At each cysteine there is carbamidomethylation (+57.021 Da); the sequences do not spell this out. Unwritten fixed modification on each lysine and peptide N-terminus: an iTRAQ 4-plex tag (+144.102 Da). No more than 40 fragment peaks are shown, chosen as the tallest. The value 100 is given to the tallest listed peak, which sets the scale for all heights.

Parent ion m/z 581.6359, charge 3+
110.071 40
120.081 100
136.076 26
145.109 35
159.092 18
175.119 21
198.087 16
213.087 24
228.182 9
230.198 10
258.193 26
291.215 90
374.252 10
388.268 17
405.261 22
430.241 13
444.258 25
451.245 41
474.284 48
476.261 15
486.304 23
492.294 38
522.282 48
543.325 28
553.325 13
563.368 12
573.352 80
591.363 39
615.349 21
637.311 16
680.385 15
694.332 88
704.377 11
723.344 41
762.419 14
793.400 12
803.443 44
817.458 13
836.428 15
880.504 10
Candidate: LFSVPDFVGDACK
ID confidence: firm, 99%
Molecular formula: C74[13C]6H123N17[15N]2O22S | Precursor mass error: -5.4 ppm | Explained intensity: 65% | Cleavages seen: 11 of 12 | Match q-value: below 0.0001 | Protein match: Major vault protein (Mvp, Q9EQK5) | Protein positions: 561-573 | Protein's organism: Mus musculus | Precursor neutral mass: 1741.886 Da | Order not shown by the fragments: P5-D6
Marked peaks:
ion	m/z
y1	291.22
y2	451.25
y3	522.28
y4	637.31
y5	694.33
y6	793.40
b1	258.19
b2	405.26
b3	492.29
b4	591.36
b6	803.44
b3-H2O	474.28
b4-H2O	573.35
a1	230.20
a4	563.37
PD internal	213.09
F immonium	120.08
intact tag	145.11

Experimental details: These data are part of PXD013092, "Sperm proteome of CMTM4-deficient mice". Sample from Mus musculus. Sample conditions: material: sperm; itraq mix: Cmtm4 knockout and wild type. Cleaved with trypsin. Analysis was carried out on Q Exactive.